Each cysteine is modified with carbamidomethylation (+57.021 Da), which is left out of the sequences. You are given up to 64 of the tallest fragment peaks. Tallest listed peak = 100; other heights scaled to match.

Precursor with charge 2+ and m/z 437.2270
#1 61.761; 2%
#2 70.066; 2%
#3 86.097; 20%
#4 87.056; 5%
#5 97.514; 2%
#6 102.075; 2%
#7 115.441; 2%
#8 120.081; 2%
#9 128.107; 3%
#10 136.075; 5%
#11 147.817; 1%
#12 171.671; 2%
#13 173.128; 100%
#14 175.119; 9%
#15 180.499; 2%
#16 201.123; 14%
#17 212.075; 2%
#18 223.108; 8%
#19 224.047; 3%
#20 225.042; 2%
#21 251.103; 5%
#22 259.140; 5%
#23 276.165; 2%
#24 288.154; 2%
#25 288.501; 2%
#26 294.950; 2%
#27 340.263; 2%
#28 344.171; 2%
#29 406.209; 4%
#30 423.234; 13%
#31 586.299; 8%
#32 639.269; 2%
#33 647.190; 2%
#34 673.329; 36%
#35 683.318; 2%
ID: SLSYFTR
Confidence: 99%
Precursor mass error: +0.3 ppm | Cleavages seen: 5 of 6 | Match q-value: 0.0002 | Measured neutral mass: 872.439 Da | Residues whose order the peaks leave open: S1-L2
Fragment assignments:
86.097  imm(L/I)
120.081  imm(F)
136.075  imm(Y)
173.128  a2
175.119  y1
201.123  b2
223.108  internal SY-CO
251.103  internal SY
259.140  y2-NH3
276.165  y2
288.154  b3
406.209  y3-NH3
423.234  y3
586.299  y4
673.329  y5

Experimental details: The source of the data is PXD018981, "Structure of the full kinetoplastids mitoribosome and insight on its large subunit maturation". The study's record names Leishmania tarentolae and Trypanosoma cruzi cruzi. The sample was digested using trypsin. Instrument | Q Exactive.